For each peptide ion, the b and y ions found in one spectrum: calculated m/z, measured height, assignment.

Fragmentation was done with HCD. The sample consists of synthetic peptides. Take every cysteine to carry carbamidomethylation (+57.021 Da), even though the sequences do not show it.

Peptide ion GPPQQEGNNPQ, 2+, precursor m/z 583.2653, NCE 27
147.0764;10 (y1)
155.0815;14 (b2)
244.1292;100 (y2)
380.1928;27 (b4)
508.2514;30 (b5)
637.2940;23 (b6)
922.4013;70 (b9)

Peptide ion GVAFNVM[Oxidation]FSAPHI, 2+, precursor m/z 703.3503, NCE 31
157.0972;38 (b2)
228.1343;53 (b3)
269.1608;31 (y2)
366.2136;100 (y3)
375.2027;3 (b4)
409.6969;3 (y7^2)
437.2507;21 (y4)
459.2311;5 (y8^2)
489.2456;3 (b5)
516.2526;3 (y9^2)
524.2827;22 (y5)
588.3140;4 (b6)
589.7868;5 (y10^2)
625.3054;2 (y11^2)
671.3511;35 (y6)
735.3494;2 (b7)
818.3865;56 (y7)
882.4178;1 (b8)
917.4550;28 (y8)
1031.4979;34 (y9)
1178.5663;12 (y10)
1249.6034;9 (y11)

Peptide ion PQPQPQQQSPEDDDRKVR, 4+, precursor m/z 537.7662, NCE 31
175.1190;9 (y1)
226.1186;84 (b2)
279.6954;4 (y4^2)
337.2088;14 (y5^2)
377.1914;17 (y9^3)
394.7223;8 (y6^2)
406.2021;14 (y10^3)
451.2299;80 (b4)
452.2358;21 (y7^2)
516.7571;10 (y8^2)
565.2834;80 (y9^2)
566.6116;31 (y14^3)
608.7994;100 (y10^2)
609.2978;53 (y15^3)
672.8287;50 (y11^2)
676.3413;23 (b6)
736.8580;49 (y12^2)
849.4137;7 (y14^2)

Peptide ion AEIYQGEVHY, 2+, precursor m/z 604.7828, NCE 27
182.0812;2 (y1)
201.0870;100 (b2)
314.1711;45 (b3)
319.1401;36 (y2)
366.6692;3 (y6^2)
418.2085;12 (y3)
448.2009;11 (y7^2)
477.2344;6 (b4)
504.7429;11 (y8^2)
514.2458;1 (b9^2)
547.2511;3 (y4)
569.2642;1 (y9^2)
604.2725;55 (y5)
732.3311;25 (y6)
791.3570;1 (b7)
890.4254;1 (b8)
895.3945;60 (y7)
1008.4785;22 (y8)
1027.4844;1 (b9)
1137.5211;1 (y9)

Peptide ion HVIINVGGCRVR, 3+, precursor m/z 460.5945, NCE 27
175.1190;3 (y1)
237.1346;20 (b2)
274.1874;1 (y2)
324.1739;1 (y5^2)
350.2187;2 (b3)
352.6847;1 (y6^2)
402.2189;1 (y7^2)
459.2403;4 (y8^2)
463.3027;1 (b4)
515.7823;12 (y9^2)
553.7980;1 (b10^2)
572.3244;100 (y10^2)
577.3456;3 (b5)
603.3322;1 (b11^2)
621.8586;48 (y11^2)
704.3621;1 (y6)
917.4734;1 (y8)

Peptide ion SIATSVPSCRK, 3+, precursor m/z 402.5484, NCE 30
147.1128;1 (y1)
201.1234;14 (b2)
272.1605;1 (b3)
324.1683;29 (y5^2)
373.7025;4 (y6^2)
417.2185;4 (y7^2)
463.2446;2 (y3)
467.7424;4 (y8^2)
503.2609;10 (y9^2)
550.2766;6 (y4)
647.3293;100 (y5)
746.3978;6 (y6)
833.4298;14 (y7)
934.4775;1 (y8)

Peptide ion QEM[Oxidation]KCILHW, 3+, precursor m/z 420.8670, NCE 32
205.0972;33 (y1)
258.1085;4 (b2)
342.1561;100 (y2)
364.6811;3 (y5^2)
405.1439;2 (b3)
428.7285;4 (y6^2)
455.2401;47 (y3)
502.2462;8 (y7^2)
533.2388;9 (b4)
568.3242;21 (y4)
728.3549;18 (y5)
856.4498;4 (y6)

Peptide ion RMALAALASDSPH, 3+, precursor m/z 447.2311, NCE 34
156.0768;100 (y1)
253.1295;54 (y2)
272.1572;2 (b5^2)
307.6758;3 (b6^2)
340.1616;10 (y3)
359.1860;5 (b3)
399.1931;2 (y8^2)
455.1885;7 (y4)
472.2701;15 (b4)
542.2205;29 (y5)
543.3072;44 (b5)
613.2576;24 (y6)
614.3443;82 (b6)
726.3417;3 (y7)
727.4283;16 (b7)

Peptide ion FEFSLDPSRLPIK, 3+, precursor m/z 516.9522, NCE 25
147.1128;3 (y1)
277.1183;28 (b2)
357.2496;1 (y3)
405.7634;16 (y7^2)
424.1867;2 (b3)
463.2769;3 (y8^2)
519.8190;6 (y9^2)
540.2615;1 (b9^2)
563.3350;19 (y10^2)
636.8691;100 (y11^2)
701.3904;17 (y12^2)
739.3297;2 (b6)
810.5196;6 (y7)
925.5466;2 (y8)
1038.6306;1 (y9)

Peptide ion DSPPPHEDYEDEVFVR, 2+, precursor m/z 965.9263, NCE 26
175.1190;1 (y1)
300.1190;1 (b3)
397.1718;3 (b4)
631.2834;1 (b6)
649.3668;2 (y5)
719.3177;1 (y11^2)
760.3260;1 (b7)
767.8441;5 (y12^2)
816.3704;20 (y13^2)
864.8969;100 (y14^2)
908.4128;23 (y15^2)
1056.4996;4 (y8)
1171.5266;2 (y9)
1300.5692;3 (y10)
1534.6809;5 (y12)
1631.7336;2 (y13)

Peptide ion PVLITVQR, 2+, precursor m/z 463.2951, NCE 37
175.1190;29 (y1)
197.1284;58 (b2)
303.1775;3 (y2)
310.2125;20 (b3)
402.2459;6 (y3)
503.2936;33 (y4)
616.3777;41 (y5)
729.4617;100 (y6)
828.5302;30 (y7)